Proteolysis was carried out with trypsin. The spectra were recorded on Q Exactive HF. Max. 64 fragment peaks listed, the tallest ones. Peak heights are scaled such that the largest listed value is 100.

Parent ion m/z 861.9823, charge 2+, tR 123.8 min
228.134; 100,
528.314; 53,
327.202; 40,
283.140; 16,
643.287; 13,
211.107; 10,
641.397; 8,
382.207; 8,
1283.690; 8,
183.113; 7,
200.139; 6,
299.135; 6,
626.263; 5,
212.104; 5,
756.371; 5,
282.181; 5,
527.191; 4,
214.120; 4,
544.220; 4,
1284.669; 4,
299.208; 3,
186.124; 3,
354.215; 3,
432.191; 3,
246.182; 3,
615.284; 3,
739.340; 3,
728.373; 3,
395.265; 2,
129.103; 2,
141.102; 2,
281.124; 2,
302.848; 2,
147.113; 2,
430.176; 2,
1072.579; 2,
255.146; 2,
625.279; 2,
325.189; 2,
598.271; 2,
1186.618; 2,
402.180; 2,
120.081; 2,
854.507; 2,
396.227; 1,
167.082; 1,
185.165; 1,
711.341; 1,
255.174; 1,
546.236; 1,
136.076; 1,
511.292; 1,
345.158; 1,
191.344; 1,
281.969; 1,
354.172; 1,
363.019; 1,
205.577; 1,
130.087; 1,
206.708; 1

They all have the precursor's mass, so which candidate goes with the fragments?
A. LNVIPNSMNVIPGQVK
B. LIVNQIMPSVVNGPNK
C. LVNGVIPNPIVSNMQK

A fits best.

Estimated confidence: 99%
Annotation: 147.113 = y1, 246.182 = y2, 528.314 = y5, 641.397 = y6, 854.507 = y8, 1072.579 = y10, 1186.618 = y11, 1283.690 = y12, 228.134 = b2, 327.202 = b3, 129.103 = y1-H2O, 130.087 = y1-NH3, 511.292 = y5-NH3, 211.107 = b2-NH3, 200.139 = a2, 299.208 = a3, 186.124 = NV-CO internal, 212.104 = PN internal, 214.120 = NV internal, 281.124 = PNS-H2O internal, 283.140 = PGQ internal, 299.135 = PNS internal, 325.189 = IPN internal, 345.158 = MNV internal, 382.207 = PGQV internal, 396.227 = IPGQ internal, 430.176 = PNSM internal, 432.191 = SMNV internal, 544.220 = PNSMN internal, 643.287 = PNSMNV internal